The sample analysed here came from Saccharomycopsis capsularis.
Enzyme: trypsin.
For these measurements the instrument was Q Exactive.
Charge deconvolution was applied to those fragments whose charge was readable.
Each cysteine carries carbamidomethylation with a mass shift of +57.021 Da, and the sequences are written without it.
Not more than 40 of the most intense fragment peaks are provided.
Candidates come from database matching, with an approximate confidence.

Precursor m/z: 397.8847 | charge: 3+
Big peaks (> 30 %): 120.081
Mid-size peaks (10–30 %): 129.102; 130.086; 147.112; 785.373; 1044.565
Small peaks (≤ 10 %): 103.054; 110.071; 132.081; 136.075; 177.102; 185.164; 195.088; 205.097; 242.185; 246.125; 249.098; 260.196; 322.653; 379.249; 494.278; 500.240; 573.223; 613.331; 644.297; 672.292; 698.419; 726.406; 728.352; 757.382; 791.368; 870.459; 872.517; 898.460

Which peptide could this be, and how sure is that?
FGDDREVLLK (prob. 0.99)

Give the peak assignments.
immonium F	120.081
y_1-H2O	129.102
y_1-NH3	130.086
y_1	147.112
a_2	177.102
b_2	205.097
y_2-H2O	242.185
y_2	260.196
y_6^2	379.249
y_8^2	494.278
y_7	872.517
y_9	1044.565

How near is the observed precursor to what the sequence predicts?
The deviation from the calculated m/z of 397.8838 is +2.3 ppm.

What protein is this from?
New1 protein (DASC09_042930, A0AAV5QQ97, Saccharomycopsis crataegensis), residues 891 to 900.

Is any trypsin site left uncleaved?
1 left uncut: after R5.